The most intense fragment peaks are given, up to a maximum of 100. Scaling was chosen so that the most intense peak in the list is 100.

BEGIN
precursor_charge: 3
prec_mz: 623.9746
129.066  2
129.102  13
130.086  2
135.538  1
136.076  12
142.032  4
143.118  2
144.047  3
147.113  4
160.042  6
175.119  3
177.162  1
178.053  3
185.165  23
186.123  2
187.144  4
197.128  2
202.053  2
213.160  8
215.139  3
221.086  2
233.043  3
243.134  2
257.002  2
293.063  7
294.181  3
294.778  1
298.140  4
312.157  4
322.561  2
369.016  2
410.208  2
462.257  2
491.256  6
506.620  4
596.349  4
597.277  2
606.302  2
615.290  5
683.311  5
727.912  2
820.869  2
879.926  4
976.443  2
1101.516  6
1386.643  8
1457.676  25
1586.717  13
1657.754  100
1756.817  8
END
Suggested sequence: IVAEAGIDRFDSSGYNR
Probability correct: 99%
Could also be: none
Molecular formula: C80H124N24O28
Intensity explained: 65%
Backbone bonds with an ion: 8 of 16
Residues whose order the peaks leave open: G6-D8, R9-D11, S12-N16
Marked peaks:
- 129.066: AG internal
- 136.076: Imm-Y
- 175.119: y1
- 185.165: a2
- 213.160: b2
- 683.311: y6
- 820.869: y15-NH3 2+
- 1101.516: y9
- 1386.643: y12
- 1457.676: y13
- 1586.717: y14
- 1657.754: y15
- 1756.817: y16

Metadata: Organism: Flavobacterium johnsoniae. Conditions of this sample: strain: CJ1827 (streptomycin-resistant derivative of ATCC 17061); material: cell lysate; medium: Casitone Yeast Extract (CYE); extract: anti-GFP co-immunoprecipitation after DSSO cross-linking. Enzyme used for proteolysis: trypsin. MS used: Q Exactive Plus. Fragment peaks have been charge-reduced to 1+ wherever their charge could be determined.